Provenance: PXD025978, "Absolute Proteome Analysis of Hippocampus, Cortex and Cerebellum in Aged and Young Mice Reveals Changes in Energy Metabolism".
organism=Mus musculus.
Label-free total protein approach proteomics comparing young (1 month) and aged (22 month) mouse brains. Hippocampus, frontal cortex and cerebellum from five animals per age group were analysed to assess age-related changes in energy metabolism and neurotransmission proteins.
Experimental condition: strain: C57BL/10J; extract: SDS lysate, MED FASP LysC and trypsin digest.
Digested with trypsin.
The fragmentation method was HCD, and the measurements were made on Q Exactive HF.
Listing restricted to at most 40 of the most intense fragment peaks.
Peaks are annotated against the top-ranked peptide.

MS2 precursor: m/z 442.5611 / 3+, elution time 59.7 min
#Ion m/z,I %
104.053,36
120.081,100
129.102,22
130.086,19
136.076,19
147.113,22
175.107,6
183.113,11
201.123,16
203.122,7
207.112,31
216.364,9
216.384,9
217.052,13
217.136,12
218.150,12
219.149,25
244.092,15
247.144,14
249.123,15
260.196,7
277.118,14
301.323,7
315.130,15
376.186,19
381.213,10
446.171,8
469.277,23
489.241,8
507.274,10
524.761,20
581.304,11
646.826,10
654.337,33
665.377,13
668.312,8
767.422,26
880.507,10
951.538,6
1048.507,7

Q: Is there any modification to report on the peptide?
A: None to report.

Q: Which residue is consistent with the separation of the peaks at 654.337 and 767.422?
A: Subtraction gives 113.085, which matches the residue mass of leucine or isoleucine (L/I) (113.084).

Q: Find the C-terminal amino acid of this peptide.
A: Lysine, written K.

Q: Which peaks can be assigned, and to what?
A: immonium M at 104.053, immonium F at 120.081, y1-18 at 129.102, y1-17 at 130.086, y1 at 147.113, internal-DQA at 315.130, b4 at 446.171, y4 at 507.274, y5 at 654.337, y6 at 767.422, y7 at 880.507, y8 at 951.538

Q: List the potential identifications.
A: MDQAIIFCRTK 0.99

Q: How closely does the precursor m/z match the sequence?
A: The m/z calculates to 442.5617, so the error is -1.3 ppm.

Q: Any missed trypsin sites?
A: Missed cleavage count: 1; located after R9.

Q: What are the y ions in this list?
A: y1, y4, y5, y6, y7 and y8.

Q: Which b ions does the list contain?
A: b4.